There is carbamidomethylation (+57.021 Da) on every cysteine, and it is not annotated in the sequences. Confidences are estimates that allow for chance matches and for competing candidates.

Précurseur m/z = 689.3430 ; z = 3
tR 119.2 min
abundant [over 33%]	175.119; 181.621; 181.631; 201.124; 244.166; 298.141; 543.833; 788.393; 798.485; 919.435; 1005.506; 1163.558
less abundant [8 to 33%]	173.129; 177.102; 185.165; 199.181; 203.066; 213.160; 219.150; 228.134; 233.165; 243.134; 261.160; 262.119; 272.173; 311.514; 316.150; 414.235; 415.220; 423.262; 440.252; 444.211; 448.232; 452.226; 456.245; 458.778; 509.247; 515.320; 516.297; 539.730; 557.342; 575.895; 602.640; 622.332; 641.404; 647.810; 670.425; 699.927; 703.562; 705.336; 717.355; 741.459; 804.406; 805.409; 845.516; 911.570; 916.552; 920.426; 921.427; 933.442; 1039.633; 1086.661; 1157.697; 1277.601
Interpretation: DSIVLNFNPFMAFNPDPK (99%)
Molecular formula: C96H140N22O27S | Precursor mass error: +4.5 ppm | Matched intensity: 21% | Backbone bonds with an ion: 10 of 17 | Species: Cricetulus griseus | Precursor neutral mass: 2065.007 Da
Assignments: 244.166 = y2+ | 298.141 = b3-H2O+ | 1163.558 = y10+ | 919.435 = y8+ | 788.393 = y7+ | 456.245 = y4+ | 717.355 = y6+ | 316.150 = b3+ | 1277.601 = y11+ | 415.220 = b4+ | 203.066 = b2+

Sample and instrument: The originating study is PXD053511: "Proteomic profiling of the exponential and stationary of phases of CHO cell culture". The sample comes from Cricetulus griseus. Sample conditions: strain: CHO-K1GS (non-antibody producing); material: cell pellet; medium: CD FortiCHO with 4 mM L-glutamine; treatment: cycloheximide before harvest; dose: 100 µg/ml for 5 min; time: 96 h (exponential phase). The proteins had been digested by trypsin. Run on Orbitrap Eclipse, fragmented with HCD.